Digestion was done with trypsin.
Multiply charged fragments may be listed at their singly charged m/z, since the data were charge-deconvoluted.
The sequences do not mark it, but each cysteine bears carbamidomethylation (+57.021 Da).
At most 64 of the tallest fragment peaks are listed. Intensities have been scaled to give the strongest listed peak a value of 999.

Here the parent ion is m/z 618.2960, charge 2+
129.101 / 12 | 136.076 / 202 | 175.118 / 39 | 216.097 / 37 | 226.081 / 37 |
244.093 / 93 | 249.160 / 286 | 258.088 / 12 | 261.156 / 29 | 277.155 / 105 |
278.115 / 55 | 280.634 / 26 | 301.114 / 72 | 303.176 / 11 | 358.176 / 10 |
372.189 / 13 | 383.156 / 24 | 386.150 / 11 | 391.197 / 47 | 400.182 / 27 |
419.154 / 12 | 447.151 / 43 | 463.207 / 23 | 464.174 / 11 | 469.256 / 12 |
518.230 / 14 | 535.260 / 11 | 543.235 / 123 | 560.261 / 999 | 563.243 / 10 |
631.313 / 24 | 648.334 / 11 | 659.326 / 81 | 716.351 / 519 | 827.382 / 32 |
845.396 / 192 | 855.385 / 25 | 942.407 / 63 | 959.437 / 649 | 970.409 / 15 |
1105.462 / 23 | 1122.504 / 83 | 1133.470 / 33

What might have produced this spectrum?
1. LYNEGVPCQR (prob. 99%)

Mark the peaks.
y1 175.118
y2 303.176
y3 463.207
y4 560.261
y5 659.326
y6 716.351
y7 845.396
y8 959.437
y9 1122.504
b2 277.155
b3 391.197
y4-NH3 543.235
y7-H2O 827.382
y8-NH3 942.407
y9-NH3 1105.462
a2 249.160
int(NE-CO) 216.097
int(NE-H2O) 226.081
int(NE) 244.093
int(YN) 278.115
int(NEG) 301.114
int(PCQ) 386.150
int(NEGV) 400.182
int(YNEG) 464.174
immonium Y 136.076